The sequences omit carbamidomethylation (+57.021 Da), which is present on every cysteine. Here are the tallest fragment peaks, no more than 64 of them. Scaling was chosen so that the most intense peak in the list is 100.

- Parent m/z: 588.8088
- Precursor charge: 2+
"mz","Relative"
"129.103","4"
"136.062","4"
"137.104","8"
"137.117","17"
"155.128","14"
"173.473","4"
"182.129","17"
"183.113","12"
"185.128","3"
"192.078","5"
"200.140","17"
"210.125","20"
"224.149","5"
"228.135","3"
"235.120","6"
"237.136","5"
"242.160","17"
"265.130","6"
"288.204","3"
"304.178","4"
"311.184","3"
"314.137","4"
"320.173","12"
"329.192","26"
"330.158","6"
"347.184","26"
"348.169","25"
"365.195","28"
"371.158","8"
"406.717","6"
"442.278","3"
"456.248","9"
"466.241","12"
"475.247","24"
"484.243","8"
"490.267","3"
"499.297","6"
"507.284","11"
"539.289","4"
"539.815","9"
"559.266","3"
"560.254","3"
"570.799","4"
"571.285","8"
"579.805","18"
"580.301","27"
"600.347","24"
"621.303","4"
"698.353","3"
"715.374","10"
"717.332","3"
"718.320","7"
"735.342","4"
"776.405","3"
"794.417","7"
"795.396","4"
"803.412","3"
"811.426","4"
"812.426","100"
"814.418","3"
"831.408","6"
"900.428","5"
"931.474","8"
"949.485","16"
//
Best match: QVHPDTGISSK[Label:13C(6)15N(2)], very strong, 99%
Cleavages seen: 9 of 10; Measured neutral mass: 1175.603 Da; Order not fixed by the main ion series: Q1-V2
Matched peaks: 155.128 y1 | 242.160 y2 | 329.192 y3 | 442.278 y4 | 499.297 y5 | 600.347 y6 | 715.374 y7 | 812.426 y8 | 406.717 y8^2+ | 949.485 y9 | 475.247 y9^2+ | 228.135 b2 | 365.195 b3 | 735.342 b7 | 137.117 y1-18 | 224.149 y2-18 | 311.184 y3-18 | 698.353 y7-17 | 794.417 y8-18 | 795.396 y8-17 | 931.474 y9-18 | 466.241 y9-18^2+ | 210.125 b2-18 | 347.184 b3-18 | 348.169 b3-17 | 559.266 b5-18 | 717.332 b7-18 | 718.320 b7-17 | 831.408 b8-17 | 200.140 a2 | 579.805 precursor-18^2+ | 580.301 precursor-17^2+ | 235.120 internal-HP | 237.136 internal-VH | 314.137 internal-PDT | 371.158 internal-PDTG | 484.243 internal-PDTGI

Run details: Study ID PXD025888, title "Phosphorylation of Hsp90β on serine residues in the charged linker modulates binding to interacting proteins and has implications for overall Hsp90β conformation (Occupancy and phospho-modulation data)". Material from Homo sapiens was analysed. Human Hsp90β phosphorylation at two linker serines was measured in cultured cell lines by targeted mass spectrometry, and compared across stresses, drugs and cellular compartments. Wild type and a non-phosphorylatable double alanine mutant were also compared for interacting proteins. For these measurements the instrument was Orbitrap Fusion.